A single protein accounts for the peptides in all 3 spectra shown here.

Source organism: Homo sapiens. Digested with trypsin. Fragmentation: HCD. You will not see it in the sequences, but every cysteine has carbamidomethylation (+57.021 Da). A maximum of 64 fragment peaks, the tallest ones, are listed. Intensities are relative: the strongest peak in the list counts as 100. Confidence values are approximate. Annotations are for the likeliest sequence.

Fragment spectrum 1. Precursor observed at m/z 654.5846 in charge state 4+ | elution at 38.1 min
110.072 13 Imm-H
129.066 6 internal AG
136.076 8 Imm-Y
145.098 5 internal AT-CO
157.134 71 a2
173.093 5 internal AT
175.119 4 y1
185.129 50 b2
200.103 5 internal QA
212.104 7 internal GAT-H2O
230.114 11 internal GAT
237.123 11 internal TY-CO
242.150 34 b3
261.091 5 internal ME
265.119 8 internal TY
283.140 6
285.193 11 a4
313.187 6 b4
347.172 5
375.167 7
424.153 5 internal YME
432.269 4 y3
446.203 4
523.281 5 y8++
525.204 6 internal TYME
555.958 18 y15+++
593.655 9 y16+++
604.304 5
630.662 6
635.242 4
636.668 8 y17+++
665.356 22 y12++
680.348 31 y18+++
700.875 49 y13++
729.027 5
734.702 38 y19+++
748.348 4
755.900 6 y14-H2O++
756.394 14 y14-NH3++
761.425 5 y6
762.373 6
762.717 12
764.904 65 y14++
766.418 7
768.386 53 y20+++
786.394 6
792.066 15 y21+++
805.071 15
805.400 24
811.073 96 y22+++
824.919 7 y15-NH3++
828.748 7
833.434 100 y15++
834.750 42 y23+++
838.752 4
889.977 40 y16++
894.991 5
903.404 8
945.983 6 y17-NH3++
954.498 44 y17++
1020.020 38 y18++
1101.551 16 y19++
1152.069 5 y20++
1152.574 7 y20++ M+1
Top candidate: LAGATYMEIHQAGGGIHFTVERTR
Posterior probability: 99%

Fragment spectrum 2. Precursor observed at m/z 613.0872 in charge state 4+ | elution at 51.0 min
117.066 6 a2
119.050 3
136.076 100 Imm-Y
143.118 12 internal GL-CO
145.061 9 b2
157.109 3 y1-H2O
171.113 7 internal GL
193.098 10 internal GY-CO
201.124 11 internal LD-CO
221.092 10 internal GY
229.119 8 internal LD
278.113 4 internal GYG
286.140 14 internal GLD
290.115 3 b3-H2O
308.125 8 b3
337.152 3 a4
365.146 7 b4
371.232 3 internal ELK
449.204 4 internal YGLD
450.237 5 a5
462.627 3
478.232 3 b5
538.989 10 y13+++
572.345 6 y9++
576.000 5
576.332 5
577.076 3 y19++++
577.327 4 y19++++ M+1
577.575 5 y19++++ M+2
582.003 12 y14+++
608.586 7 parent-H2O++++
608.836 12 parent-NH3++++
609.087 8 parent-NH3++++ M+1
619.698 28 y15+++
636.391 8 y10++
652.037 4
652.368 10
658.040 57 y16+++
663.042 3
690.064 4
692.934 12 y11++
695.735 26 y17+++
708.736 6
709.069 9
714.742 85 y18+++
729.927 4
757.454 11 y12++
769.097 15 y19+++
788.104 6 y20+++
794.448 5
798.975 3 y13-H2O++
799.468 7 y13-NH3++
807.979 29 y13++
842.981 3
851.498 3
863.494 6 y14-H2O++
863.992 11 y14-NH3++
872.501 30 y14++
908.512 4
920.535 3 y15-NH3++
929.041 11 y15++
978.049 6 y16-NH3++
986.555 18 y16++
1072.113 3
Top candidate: SGYGLDLETELKMLRVIERAR
Posterior probability: 99%

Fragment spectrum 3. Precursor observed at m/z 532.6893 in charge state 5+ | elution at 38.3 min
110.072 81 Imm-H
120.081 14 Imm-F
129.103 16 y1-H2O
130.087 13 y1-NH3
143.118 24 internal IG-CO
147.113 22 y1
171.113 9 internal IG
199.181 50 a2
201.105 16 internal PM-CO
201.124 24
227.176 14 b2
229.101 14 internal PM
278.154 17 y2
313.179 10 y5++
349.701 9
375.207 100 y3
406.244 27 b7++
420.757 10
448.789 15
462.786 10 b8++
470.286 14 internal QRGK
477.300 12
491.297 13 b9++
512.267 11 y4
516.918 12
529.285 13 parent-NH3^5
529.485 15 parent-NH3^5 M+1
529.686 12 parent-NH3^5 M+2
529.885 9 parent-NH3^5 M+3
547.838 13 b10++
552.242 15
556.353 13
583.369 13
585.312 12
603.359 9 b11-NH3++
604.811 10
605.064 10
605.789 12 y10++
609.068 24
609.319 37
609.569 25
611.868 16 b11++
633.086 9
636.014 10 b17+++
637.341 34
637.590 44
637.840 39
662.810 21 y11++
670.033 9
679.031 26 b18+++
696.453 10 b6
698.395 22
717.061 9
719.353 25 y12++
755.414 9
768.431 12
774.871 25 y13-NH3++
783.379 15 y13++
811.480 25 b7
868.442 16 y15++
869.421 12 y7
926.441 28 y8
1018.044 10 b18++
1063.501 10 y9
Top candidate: ILQRGKDIGLQINFHGDELHPMK
Posterior probability: 99%

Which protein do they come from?
Probable imidazolonepropionase (AMDHD1, Q96NU7).

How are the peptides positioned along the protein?
LAGATYMEIHQAGGGIHFTVERTR (104-127), SGYGLDLETELKMLRVIERAR (157-177), ILQRGKDIGLQINFHGDELHPMK (246-268).

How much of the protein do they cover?
Coverage: 68 of 426 residues, 16%.